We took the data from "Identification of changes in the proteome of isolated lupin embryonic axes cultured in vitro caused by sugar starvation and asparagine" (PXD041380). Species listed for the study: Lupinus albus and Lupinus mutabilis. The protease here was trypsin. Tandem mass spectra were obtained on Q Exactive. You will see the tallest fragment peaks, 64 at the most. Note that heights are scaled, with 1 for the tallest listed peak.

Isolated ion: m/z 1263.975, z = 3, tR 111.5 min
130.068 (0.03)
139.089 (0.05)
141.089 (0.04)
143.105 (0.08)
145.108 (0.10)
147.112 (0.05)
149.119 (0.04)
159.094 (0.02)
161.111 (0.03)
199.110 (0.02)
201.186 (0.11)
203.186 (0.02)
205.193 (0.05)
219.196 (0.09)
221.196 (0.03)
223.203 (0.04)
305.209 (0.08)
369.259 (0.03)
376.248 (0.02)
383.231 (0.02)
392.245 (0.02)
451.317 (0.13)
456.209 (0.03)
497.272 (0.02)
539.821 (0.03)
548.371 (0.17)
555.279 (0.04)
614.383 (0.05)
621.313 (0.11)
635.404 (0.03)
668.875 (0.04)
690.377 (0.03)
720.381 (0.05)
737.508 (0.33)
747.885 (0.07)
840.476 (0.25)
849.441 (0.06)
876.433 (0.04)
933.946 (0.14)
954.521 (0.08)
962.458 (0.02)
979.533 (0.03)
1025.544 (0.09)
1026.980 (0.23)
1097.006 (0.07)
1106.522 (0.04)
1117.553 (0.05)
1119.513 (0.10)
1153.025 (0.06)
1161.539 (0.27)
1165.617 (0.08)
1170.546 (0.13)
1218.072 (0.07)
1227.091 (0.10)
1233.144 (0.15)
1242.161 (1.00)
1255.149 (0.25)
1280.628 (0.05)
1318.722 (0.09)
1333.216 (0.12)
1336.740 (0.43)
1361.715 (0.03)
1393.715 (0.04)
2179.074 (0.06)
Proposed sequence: (itraq8)-K(itraq8)PEDWDDEEDGEWTIPTIANPEYK(itraq8) - strong
Modified residues: an iTRAQ 8-plex tag on the N-terminus, an iTRAQ 8-plex tag on K1 and an iTRAQ 8-plex tag on K24; Elemental formula: C149[13C]21H253N38[15N]3O56; Matched intensity: 28%; Bond coverage: 10 of 23; Source protein: Calreticulin (LLUT_LOCUS1186, A0AAV1VT50); Position in protein: 255-278; Measured neutral mass: 3788.903 Da
What each peak is:
* 159.094 = immonium W
* 369.259 = b1²⁺
* 383.231 = int PTIA
* 451.317 = y1
* 497.272 = int PTIAN
* 539.821 = b4²⁺
* 614.383 = y2
* 668.875 = y9²⁺
* 690.377 = b6²⁺
* 737.508 = b1
* 747.885 = b7²⁺
* 840.476 = y4
* 954.521 = y5
* 1025.544 = y6
* 1318.722 = y9-H2O
* 1336.740 = y9
* 1361.715 = b6-H2O